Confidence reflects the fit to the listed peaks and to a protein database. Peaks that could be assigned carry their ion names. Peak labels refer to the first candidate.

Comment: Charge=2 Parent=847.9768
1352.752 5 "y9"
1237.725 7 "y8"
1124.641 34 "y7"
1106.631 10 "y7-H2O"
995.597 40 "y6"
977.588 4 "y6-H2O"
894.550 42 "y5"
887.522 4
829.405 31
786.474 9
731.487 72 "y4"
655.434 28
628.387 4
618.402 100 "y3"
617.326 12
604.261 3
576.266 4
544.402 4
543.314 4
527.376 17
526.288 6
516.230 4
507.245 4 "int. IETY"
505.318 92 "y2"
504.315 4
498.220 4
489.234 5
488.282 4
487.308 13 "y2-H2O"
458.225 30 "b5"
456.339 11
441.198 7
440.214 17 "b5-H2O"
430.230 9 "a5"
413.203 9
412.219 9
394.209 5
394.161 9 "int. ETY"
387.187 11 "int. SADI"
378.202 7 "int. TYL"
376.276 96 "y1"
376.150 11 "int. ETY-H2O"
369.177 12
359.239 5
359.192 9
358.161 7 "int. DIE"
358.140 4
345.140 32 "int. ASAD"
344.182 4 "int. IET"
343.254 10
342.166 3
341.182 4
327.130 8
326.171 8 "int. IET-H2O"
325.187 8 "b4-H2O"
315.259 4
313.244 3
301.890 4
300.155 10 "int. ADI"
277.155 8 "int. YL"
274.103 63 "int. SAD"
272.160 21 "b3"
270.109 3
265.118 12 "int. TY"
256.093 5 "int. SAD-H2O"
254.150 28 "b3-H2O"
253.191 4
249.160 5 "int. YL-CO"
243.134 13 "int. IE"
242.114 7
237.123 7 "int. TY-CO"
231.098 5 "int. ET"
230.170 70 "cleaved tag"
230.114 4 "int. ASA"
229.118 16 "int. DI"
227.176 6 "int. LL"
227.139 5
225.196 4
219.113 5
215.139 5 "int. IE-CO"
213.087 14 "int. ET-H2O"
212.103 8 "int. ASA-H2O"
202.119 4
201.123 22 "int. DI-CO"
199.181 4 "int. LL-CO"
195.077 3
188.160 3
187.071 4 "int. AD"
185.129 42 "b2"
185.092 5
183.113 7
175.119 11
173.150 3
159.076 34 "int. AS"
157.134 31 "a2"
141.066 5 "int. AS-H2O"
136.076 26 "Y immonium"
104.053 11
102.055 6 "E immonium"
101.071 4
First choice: LASADIETYLLEK[TMT6plex], high, 99%
Elemental formula: C74[13C]4H128N15[15N]O25
Calculated mass: 1693.9341 Da
Error: +2.9 ppm
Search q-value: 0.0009
Residues the ladder does not order: L1-A2

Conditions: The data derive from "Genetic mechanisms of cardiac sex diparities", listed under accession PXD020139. Sample origin: Mus musculus. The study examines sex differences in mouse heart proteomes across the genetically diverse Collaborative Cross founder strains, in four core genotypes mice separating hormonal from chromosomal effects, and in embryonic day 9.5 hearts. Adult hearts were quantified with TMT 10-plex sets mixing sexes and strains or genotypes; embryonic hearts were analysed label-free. Conditions of this sample: material: heart; mixed conditions: sexes and strains or genotypes in one TMT set; fraction: 3. The sample was digested using trypsin. Setup: Q Exactive HF, HCD.